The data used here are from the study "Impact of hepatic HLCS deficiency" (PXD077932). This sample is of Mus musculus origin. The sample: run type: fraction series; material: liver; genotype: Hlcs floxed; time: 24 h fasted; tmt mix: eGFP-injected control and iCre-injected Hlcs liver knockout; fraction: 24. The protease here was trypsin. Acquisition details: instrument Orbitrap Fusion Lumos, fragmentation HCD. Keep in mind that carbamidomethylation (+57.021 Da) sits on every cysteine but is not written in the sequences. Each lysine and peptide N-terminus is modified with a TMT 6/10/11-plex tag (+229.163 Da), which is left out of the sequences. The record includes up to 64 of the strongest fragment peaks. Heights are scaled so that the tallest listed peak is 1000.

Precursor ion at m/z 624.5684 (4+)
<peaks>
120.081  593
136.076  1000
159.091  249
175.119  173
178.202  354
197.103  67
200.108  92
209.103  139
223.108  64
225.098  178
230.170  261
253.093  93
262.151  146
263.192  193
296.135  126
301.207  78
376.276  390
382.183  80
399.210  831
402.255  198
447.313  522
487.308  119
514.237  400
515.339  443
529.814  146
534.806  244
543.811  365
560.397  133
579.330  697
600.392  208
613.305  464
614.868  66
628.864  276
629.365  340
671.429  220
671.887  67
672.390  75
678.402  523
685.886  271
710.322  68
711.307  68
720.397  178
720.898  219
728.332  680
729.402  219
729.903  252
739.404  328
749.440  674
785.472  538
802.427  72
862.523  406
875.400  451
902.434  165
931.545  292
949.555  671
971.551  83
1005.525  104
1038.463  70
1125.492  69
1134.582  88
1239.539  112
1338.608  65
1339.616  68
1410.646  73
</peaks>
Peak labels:
y1 175.119
y2 262.151
y3 399.210
y3^2+ 200.108
y4 514.237
y5 613.305
y6 728.332
y7 875.400
y8 1038.463
y9 1125.492
y10 1239.539
y11 1338.608
b1 301.207
b2 402.255
b3 515.339
b4 678.402
b5 749.440
b6 862.523
b7 949.555
b8^2+ 543.811
b9^2+ 579.330
b10^2+ 628.864
b11^2+ 685.886
b12^2+ 729.402
y3-NH3 382.183
y6-H2O 710.322
y6-NH3 711.307
b7-H2O 931.545
b8-H2O^2+ 534.806
b12-H2O^2+ 720.397
b13-NH3^2+ 802.427
int. SH-CO 197.103
int. HA 209.103
int. SH 225.098
int. DH 253.093
int. SHA 296.135
F immonium 120.081
Y immonium 136.076
tag ion 230.170
b10^2+ iso1 629.365
b12-H2O^2+ iso1 720.898
b12^2+ iso1 729.903
y11 iso1 1339.616
Matches: {"ATLYALSHAVNSYFDVDHSR": "99%"}
Chemical formula: C109[13C]4H168N29[15N]O34 | Calculated monoisotopic mass: 2494.2444 Da | Precursor error: +0.0 ppm | From protein: Apolipoprotein B-100 (Apob, E9Q414) | Organism: Mus musculus